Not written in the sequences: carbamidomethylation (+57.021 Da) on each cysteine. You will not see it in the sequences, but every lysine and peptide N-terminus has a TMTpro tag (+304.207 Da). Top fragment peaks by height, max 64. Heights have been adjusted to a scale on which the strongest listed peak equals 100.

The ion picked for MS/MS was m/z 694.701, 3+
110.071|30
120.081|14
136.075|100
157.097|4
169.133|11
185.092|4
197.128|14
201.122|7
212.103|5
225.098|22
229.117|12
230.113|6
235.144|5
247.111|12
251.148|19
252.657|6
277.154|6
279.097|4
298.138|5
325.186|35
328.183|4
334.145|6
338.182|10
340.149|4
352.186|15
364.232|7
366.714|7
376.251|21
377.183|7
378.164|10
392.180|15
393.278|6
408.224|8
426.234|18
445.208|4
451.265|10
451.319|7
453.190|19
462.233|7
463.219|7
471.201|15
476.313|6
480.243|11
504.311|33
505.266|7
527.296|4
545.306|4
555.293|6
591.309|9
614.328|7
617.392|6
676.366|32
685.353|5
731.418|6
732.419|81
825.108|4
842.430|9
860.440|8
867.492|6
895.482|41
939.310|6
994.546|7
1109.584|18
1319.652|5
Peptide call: AQLDYVDLYLIHSPM, probability 99%
Elemental formula: C90[13C]7H149N19[15N]2O27S
Calculated mass: 2081.0828 Da
Intensity explained: 64%
Source protein: Aldo-keto reductase family 1 member C3 (AKR1C3, P42330)
Location: 106-120
Precursor neutral mass: 2081.081 Da
Cleavage: one end was not made by the enzyme
Residues the ladder does not order: L8-I11, P14-M15
Interpreted peaks:
110.071|30 [imm H]
120.081|14 [none]
136.075|100 [imm Y]
157.097|4 [int. SP-CO]
169.133|11 [none]
185.092|4 [int. SP]
197.128|14 [none]
201.122|7 [int. LD-CO]
212.103|5 [none]
225.098|22 [int. HS]
229.117|12 [int. LD]
230.113|6 [none]
235.144|5 [none]
247.111|12 [y2]
251.148|19 [int. IH]
252.657|6 [none]
277.154|6 [int. LY]
279.097|4 [int. DY]
298.138|5 [none]
325.186|35 [none]
328.183|4 [none]
334.145|6 [y3]
338.182|10 [int. IHS]
340.149|4 [none]
352.186|15 [none]
364.232|7 [int. LIH]
366.714|7 [none]
376.251|21 [b1]
377.183|7 [none]
378.164|10 [int. DYV]
392.180|15 [int. LDY]
393.278|6 [none]
408.224|8 [none]
426.234|18 [none]
445.208|4 [none]
451.265|10 [int. LIHS]
451.319|7 [none]
453.190|19 [y4-H2O]
462.233|7 [none]
463.219|7 [none]
471.201|15 [y4]
476.313|6 [a2]
480.243|11 [none]
504.311|33 [b2]
505.266|7 [int. DLYL]
527.296|4 [int. YLIH]
545.306|4 [none]
555.293|6 [none]
591.309|9 [none]
614.328|7 [none]
617.392|6 [b3]
676.366|32 [none]
685.353|5 [none]
731.418|6 [none]
732.419|81 [b4]
825.108|4 [none]
842.430|9 [none]
860.440|8 [none]
867.492|6 [a5]
895.482|41 [b5]
939.310|6 [none]
994.546|7 [b6]
1109.584|18 [b7]
1319.652|5 [none]

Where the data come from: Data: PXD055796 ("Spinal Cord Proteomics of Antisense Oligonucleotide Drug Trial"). This sample is of Homo sapiens origin. Experimental condition: run type: fraction series; material: spinal cord tissue; extract: high-pH reversed-phase peptide fraction; fraction: 87. Digest: trypsin. Acquisition details: instrument Orbitrap Astral, fragmentation HCD.